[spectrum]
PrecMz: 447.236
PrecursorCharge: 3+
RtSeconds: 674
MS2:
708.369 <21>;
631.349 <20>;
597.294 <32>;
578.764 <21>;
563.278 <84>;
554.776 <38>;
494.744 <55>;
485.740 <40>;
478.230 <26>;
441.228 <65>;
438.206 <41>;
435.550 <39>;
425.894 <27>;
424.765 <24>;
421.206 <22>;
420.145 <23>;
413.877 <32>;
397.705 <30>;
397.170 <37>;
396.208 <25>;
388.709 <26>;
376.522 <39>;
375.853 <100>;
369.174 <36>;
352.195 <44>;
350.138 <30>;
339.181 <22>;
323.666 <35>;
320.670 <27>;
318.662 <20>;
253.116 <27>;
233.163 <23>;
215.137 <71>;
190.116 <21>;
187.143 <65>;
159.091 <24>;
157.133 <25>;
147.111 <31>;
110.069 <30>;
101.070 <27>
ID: TLHPDLGTDKDK
Match confidence: highly likely, 90%
Modified residues: none
Theoretical neutral mass: 1338.6779 Da
Bond coverage: 5 of 11
Protein: L-lactate dehydrogenase A chain (LDHA, P00338)
Location: 213-224
Organism: Homo sapiens
Order taken from the database: T1-L2, P4-D5, G7-D11
Labelled peaks:
  147.111 y1
  388.709 y7++
  494.744 y9++
  563.278 y10++
  375.853 y10+++
  215.137 b2
  352.195 b3
  339.181 b6++
  597.294 b11++
  485.740 y9-H2O++
  187.143 a2
  441.228 precursor-H2O+++
  110.069 Imm-H

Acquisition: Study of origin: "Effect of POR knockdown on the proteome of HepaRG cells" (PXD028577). Sample organism: Homo sapiens. Sample details: strain: HepaRG; material: differentiated HepaRG cells. Proteins were proteolysed with trypsin. Spectra from 6550 iFunnel Q-TOF LC/MS.